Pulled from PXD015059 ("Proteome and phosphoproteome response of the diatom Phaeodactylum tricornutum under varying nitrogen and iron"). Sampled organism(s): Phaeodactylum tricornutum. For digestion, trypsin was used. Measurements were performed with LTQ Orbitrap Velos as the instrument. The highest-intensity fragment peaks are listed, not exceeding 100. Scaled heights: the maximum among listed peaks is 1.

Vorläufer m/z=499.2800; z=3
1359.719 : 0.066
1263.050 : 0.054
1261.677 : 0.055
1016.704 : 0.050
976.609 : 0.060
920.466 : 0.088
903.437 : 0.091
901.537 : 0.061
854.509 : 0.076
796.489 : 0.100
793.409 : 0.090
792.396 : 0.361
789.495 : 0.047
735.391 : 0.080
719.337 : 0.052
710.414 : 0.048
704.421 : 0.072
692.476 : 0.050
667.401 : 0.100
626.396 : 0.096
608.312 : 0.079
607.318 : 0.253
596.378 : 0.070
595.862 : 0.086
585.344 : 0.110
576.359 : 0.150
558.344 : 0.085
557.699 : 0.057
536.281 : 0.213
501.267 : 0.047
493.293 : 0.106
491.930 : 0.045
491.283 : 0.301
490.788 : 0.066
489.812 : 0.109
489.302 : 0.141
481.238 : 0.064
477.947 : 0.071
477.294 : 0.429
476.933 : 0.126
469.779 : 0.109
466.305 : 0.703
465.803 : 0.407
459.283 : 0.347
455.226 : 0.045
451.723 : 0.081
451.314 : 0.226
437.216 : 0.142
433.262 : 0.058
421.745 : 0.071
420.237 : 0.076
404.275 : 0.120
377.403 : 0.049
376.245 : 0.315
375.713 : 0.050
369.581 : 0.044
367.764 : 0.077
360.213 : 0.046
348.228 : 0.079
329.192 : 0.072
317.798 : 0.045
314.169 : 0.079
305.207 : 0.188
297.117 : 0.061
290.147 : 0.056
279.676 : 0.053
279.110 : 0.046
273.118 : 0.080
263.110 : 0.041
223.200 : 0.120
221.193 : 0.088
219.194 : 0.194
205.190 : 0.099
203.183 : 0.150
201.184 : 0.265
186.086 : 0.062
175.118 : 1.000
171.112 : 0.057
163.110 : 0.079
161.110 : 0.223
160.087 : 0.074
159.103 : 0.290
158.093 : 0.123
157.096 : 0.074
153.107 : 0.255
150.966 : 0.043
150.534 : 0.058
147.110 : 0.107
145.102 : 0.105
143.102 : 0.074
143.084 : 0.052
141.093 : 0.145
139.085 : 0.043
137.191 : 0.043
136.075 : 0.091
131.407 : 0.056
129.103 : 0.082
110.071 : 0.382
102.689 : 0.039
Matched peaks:
158.093,y(1)-NH3
175.118,y(1)
273.118,y(2)-NH3
290.147,y(2)
376.245,b(1)
437.216,y(3)
451.723,y(8)-H2O²⁺
459.283,b(2)-H2O
477.294,b(2)
501.267,y(9)-H2O²⁺
536.281,y(4)
576.359,b(3)
607.318,y(5)
704.421,b(4)
735.391,y(6)
792.396,y(7)
903.437,y(8)-NH3
920.466,y(8)
Match: [iTRAQ8plex]-ATVQGQAVFDR, 99%
Modifications: an iTRAQ 8-plex tag on the N-terminus | Calculated mass: 1494.8097 Da | Error: +5.6 ppm | Intensity explained: 31% | Organism: Phaeodactylum tricornutum | Measured neutral mass: 1494.818 Da